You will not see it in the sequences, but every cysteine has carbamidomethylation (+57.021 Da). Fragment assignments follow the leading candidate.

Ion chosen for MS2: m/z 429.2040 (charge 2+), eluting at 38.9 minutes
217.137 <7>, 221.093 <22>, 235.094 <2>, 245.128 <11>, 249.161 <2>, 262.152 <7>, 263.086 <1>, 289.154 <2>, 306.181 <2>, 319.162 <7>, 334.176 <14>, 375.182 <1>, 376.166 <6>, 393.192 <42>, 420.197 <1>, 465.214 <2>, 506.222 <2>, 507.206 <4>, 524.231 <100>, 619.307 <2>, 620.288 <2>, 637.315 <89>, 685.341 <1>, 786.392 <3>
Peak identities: y2 = 262.152, y3 = 393.192, y4 = 524.231, y5 = 637.315, y5++ = 319.162, b2 = 221.093, b3 = 334.176, b4 = 465.214, y2-NH3 = 245.128, y3-H2O = 375.182, y3-NH3 = 376.166, y4-H2O = 506.222, y4-NH3 = 507.206, y5-H2O = 619.307, y5-NH3 = 620.288, a3 = 306.181, precursor-H2O++ = 420.197, internal-MM-CO = 235.094, internal-MM = 263.086
Match: GYIMMSR
Probability: 99%
Modified residues: none | Share of listed intensity explained: 95% | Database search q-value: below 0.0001 | Protein match: Cathepsin L.1 (A0A8C7P5L9) | Residues whose order the peaks leave open: G1-Y2, S6-R7

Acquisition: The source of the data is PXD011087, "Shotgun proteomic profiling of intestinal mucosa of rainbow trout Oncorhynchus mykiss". Sample from Oncorhynchus mykiss. The sample: material: posterior intestinal mucosa; treatment: Yersinia ruckeri biotype 2 (A7959-11) bath exposure; time: 3 days post exposure; extract: FASP tryptic digest. The peptides result from digestion with trypsin. The mass spectrometer was TripleTOF 5600.